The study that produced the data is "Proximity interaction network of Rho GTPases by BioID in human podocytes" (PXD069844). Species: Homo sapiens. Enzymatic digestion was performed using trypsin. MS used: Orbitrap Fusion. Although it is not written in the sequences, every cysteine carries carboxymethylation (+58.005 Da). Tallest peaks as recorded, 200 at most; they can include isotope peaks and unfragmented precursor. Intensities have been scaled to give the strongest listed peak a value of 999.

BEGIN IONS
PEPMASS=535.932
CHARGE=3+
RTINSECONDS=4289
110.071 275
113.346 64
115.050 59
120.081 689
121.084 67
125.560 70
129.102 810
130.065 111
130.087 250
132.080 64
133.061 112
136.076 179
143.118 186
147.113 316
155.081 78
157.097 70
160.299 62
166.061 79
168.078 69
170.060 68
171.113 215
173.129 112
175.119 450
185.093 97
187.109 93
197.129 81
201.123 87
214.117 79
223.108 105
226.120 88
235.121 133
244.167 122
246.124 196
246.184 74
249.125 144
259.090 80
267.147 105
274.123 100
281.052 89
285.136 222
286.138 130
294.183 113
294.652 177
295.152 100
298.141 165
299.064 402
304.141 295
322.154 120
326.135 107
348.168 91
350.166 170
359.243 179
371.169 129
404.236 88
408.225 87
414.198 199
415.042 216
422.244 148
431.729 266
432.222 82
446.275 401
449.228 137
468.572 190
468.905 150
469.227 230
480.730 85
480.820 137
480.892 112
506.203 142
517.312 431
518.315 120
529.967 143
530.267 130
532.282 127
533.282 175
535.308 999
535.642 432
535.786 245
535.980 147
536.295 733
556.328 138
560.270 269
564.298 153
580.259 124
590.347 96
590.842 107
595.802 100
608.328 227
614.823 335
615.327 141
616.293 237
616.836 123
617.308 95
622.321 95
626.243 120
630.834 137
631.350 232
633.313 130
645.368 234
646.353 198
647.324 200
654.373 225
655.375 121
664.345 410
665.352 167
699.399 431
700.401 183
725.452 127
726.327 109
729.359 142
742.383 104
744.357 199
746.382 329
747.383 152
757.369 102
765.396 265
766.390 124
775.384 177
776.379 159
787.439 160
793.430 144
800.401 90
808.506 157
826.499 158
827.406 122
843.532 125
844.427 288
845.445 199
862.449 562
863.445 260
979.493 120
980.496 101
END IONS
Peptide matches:
* SPHFFQPTNQQFK, near certain, 99%
Mods: none | Calculated monoisotopic mass: 1604.7736 Da | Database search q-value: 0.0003 | Taxon: Homo sapiens
Peak identities:
110.071: imm H
120.081: imm F
121.084: imm F+i
129.102: y1-H2O
130.087: y1-NH3
147.113: y1
157.097: a2
185.093: b2
294.183: y2
304.141: b3-H2O
322.154: b3
371.169: internal NQQ
404.236: y3-H2O
422.244: y3
431.729: y7(2+)
469.227: b4
530.267: prec-NH3(3+)
533.282: y4-NH3
560.270: internal HFFQ
616.293: b5
647.324: y5-NH3
664.345: y5
665.352: y5+i
744.357: b6
765.396: y6
862.449: y7
863.445: y7+i